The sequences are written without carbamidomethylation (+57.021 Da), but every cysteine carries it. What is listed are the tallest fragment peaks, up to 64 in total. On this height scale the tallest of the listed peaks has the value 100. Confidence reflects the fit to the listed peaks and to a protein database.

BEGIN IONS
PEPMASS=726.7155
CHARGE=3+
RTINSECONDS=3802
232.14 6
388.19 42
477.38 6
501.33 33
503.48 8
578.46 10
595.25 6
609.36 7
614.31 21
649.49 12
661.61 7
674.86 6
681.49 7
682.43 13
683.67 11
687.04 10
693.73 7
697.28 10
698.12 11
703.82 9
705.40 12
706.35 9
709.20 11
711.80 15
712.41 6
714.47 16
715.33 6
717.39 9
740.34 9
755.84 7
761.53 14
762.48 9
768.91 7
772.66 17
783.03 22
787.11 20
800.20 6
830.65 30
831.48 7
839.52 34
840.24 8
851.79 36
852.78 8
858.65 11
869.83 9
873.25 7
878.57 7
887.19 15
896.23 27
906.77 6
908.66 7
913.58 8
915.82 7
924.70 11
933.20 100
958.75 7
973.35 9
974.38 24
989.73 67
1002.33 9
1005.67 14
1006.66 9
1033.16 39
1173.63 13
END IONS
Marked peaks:
m/z 232.14: y2
m/z 388.19: y4
m/z 501.33: y5
m/z 614.31: y6
m/z 761.53: y7
m/z 908.66: y8
m/z 1005.67: y9
m/z 503.48: y9^2
m/z 787.11: y15^2
m/z 851.79: y16^2
m/z 933.20: y17^2
m/z 989.73: y18^2
m/z 1033.16: y19^2
m/z 477.38: b4
m/z 878.57: b8
m/z 1173.63: b11
m/z 783.03: b14^2
m/z 839.52: b15^2
m/z 896.23: b16^2
m/z 924.70: b17^2
m/z 974.38: b18^2
m/z 578.46: b11-H2O^2
m/z 830.65: b15-H2O^2
m/z 887.19: b16-H2O^2
m/z 1006.66: y9+i
Suggested sequence: ISIYENSAHASPFFLLGVGR
Match probability: 99%
Modifications: none
Calculated mass: 2177.1269 Da
Mass error: -1.0 ppm
Share of listed intensity explained: 64%
Cleavages seen: 14 of 19
Species: Trypanosoma brucei
Precursor neutral mass: 2177.125 Da

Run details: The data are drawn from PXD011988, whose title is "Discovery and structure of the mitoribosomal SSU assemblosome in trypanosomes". The sample was sourced from Trypanosoma brucei brucei TREU927. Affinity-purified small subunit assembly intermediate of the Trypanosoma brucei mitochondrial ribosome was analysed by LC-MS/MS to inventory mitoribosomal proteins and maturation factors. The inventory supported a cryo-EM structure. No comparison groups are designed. Sample conditions: strain: TREU927; material: affinity-purified mitoribosomal small subunit assembly intermediate. Protein digestion was performed with trypsin. Instrument used: LTQ Orbitrap Elite. The fragment scans are low resolution (about ±0.5 m/z).